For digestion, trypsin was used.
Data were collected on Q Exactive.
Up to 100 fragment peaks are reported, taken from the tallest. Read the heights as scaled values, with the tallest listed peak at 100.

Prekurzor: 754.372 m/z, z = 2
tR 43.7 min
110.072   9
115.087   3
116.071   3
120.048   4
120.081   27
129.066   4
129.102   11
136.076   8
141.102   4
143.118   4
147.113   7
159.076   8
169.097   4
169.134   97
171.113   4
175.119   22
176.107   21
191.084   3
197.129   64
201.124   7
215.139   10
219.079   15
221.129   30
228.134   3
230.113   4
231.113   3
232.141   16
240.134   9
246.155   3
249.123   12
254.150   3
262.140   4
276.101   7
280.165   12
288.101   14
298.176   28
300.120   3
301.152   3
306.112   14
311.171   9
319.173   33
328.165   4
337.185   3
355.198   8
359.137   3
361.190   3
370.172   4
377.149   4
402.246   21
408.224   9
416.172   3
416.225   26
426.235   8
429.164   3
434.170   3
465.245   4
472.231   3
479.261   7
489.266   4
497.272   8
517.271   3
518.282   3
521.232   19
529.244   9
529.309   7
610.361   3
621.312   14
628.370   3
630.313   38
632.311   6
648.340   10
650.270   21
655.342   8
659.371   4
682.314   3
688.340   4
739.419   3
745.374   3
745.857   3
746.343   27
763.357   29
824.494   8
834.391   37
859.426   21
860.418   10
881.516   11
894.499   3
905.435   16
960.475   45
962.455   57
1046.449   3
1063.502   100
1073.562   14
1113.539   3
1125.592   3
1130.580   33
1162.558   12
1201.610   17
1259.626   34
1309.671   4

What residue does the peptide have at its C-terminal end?
Arginine (R).

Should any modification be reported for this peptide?
No, nothing to report.

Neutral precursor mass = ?
The neutral mass is 1506.729 Da, from (m/z − 1.00728) × 2.

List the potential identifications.
FTPVTGAALESDGSR
Confidence: very strong, 99%

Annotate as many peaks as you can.
- 120.081: immonium F
- 129.066: int GA
- 169.134: int PV-CO
- 175.119: y1
- 197.129: int PV
- 201.124: int VT
- 221.129: a2
- 230.113: int TGA
- 231.113: b2-H2O
- 249.123: b2
- 280.165: int TPV-H2O
- 298.176: int TPV
- 301.152: int TGAA
- 319.173: y3
- 328.165: b3-H2O
- 355.198: int PVTG
- 426.235: int PVTGA
- 497.272: int PVTGAA
- 521.232: y5
- 621.312: y13-H2O 2+
- 630.313: y13 2+
- 650.270: y6
- 745.857: precursor-NH3 2+
- 746.343: y7-NH3
- 763.357: y7
- 834.391: y8
- 905.435: y9
- 962.455: y10
- 1063.502: y11
- 1162.558: y12
- 1259.626: y13
Likely also present: GTM[Oxidation]AGLTLDNDAVGR [z=2] - b2 159.076, y2 232.141, b3 306.112, b4 377.149, y4 402.246, b5 434.170, y5 517.271, y8 859.426, y9 960.475, y10 1073.562, y11 1130.580, y12 1201.610